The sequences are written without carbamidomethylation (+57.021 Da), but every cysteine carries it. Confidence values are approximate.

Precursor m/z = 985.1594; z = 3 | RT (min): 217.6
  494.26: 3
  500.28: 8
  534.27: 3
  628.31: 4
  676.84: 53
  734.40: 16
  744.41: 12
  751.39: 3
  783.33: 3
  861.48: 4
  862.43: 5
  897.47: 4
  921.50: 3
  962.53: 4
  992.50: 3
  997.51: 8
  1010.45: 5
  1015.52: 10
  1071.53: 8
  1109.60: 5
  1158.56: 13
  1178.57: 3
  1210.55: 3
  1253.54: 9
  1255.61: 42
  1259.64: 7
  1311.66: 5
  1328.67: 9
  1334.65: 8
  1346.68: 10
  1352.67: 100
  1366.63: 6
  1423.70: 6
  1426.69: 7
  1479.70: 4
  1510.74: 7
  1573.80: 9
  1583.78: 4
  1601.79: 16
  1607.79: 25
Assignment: LHPDAPLPSSPFSPSAPPSSSYPFFPAR, 90%
Chemical formula: C139H197N33O39
Theoretical neutral mass: 2952.4446 Da
Precursor error: +4.0 ppm
Explained intensity: 82%
Cleavages seen: 13 of 27
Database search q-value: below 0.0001
Taxon: Toxoplasma gondii
Order not fixed by the main ion series: L1-A5, P6-L7, P8-S10, P11-F12, P23-R28
Identified fragments: internal PDAPL at 494.26; b5 at 534.27; y11²⁺ at 628.31; y12²⁺ at 676.84; y6 at 734.40; b7 at 744.41; y7 at 897.47; b10-H2O at 997.51; b10 at 1015.52; y9 at 1071.53; y10 at 1158.56; y11 at 1255.61; b12 at 1259.64; b13-H2O at 1328.67; y12-H2O at 1334.65; b13 at 1346.68; y12 at 1352.67; y13 at 1423.70; y14 at 1510.74; a16 at 1573.80; b16-H2O at 1583.78; b16 at 1601.79; y15 at 1607.79

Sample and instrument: Species listed for the study: Homo sapiens and Toxoplasma gondii RH. Recorded for this sample: strain: RH AP2XII-1 mAID / AP2XI-2 mAID; material: infected human foreskin fibroblast cells; genotype: AP2XII-1 and AP2XI-2 conditional double knockdown (auxin-inducible degron); treatment: indole-3-acetic acid (AP2 depletion); time: 48 h; medium: DMEM with 10% fetal bovine serum. Proteins were subjected to digestion with trypsin. Run on Q Exactive HF.